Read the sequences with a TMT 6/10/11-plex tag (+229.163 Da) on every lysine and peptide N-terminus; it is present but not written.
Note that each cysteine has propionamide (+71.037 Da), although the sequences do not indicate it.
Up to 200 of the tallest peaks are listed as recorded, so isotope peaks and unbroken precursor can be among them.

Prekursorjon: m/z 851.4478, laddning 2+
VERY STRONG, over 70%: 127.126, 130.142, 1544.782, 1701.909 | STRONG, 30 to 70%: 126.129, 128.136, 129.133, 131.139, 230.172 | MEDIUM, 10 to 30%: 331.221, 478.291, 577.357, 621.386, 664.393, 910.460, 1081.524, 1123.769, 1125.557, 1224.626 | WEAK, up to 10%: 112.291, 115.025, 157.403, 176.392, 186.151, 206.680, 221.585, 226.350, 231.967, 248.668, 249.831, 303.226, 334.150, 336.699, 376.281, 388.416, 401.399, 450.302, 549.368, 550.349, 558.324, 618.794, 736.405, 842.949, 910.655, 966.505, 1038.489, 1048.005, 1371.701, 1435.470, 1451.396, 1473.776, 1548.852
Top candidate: TFVSGACDASSK
Confidence: almost certain, 99%
Lower-ranked matches: none found
Modifications: only the fixed ones
Theoretical neutral mass: 1700.8809 Da
Mass error: +0.1 ppm
Share of listed intensity explained: 79%
Cleavages seen: 9 of 11
Protein match: Guanine nucleotide-binding protein subunit beta-4 (Gnb4, P29387)
Location: 198-209
Neutral mass: 1700.881 Da
Order taken from the database: G5-A6
Assignments: 376.281 = y1 | 550.349 = y3 | 621.386 = y4 | 736.405 = y5 | 910.460 = y6 | 1125.557 = y9 | 1224.626 = y10 | 1371.701 = y11 | 331.221 = b1 | 478.291 = b2 | 577.357 = b3 | 664.393 = b4 | 966.505 = b7 | 1081.524 = b8 | 303.226 = a1 | 450.302 = a2 | 549.368 = a3 | 842.949 = precursor-NH3 2+ | 1701.909 = precursor | 230.172 = cleaved tag | 126.129 = reporter ion | 127.126 = reporter ion | 128.136 = reporter ion | 129.133 = reporter ion | 130.142 = reporter ion | 131.139 = reporter ion

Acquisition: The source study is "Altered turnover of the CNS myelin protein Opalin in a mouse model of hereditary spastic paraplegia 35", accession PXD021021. This one is from Mus musculus. Cleaved with trypsin. MS used: LTQ Orbitrap Velos. Multiply charged fragments may be listed at their singly charged m/z, since the data were charge-deconvoluted.